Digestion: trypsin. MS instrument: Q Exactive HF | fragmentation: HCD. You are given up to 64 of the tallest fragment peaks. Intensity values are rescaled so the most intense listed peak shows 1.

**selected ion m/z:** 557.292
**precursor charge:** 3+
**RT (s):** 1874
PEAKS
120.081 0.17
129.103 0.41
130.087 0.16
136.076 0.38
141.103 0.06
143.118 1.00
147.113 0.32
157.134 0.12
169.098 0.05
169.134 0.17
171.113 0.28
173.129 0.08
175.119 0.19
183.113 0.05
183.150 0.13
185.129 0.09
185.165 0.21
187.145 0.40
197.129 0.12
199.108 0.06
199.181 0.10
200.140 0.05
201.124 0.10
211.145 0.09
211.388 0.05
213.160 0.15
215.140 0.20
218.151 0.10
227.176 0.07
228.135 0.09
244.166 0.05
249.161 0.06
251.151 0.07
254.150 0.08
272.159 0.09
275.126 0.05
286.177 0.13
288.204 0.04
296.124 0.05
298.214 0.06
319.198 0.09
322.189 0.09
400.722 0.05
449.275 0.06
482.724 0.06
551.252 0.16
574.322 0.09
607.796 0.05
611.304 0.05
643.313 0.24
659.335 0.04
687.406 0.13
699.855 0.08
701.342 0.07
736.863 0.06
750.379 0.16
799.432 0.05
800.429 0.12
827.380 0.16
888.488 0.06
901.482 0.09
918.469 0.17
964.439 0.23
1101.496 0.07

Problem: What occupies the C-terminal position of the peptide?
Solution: K, lysine.

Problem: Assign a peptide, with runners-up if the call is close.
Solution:
* GITIALHHSEYETAK - very high

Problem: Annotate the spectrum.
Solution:
143.118 → a2
129.103 → y1-H2O
187.145 → internal IT-CO
136.076 → imm(Y)
147.113 → y1
171.113 → b2
643.313 → y11(2+)
964.439 → y8
215.140 → internal IT
130.087 → y1-NH3
750.379 → y13(2+)
551.252 → y9(2+)
827.380 → y7
286.177 → internal TIA
157.134 → internal IA-CO
197.129 → internal IT-H2O
201.124 → y2-NH3
218.151 → y2
319.198 → y3
185.129 → internal IA
322.189 → internal ALH
272.159 → b3
254.150 → b3-H2O
699.855 → y12(2+)
251.151 → internal LH
1101.496 → y9
298.214 → internal IAL
482.724 → y8(2+)
244.166 → a3
611.304 → y5
607.796 → y10(2+)
200.140 → y2-H2O
275.126 → internal HH

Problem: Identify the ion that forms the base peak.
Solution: m/z: 143.118 | Ion: a2 | Description: the first 2 residues (GI), charge 1+, minus CO

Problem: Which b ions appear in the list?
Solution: b2 and b3.

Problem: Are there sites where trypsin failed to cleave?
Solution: Missed cleavages: none.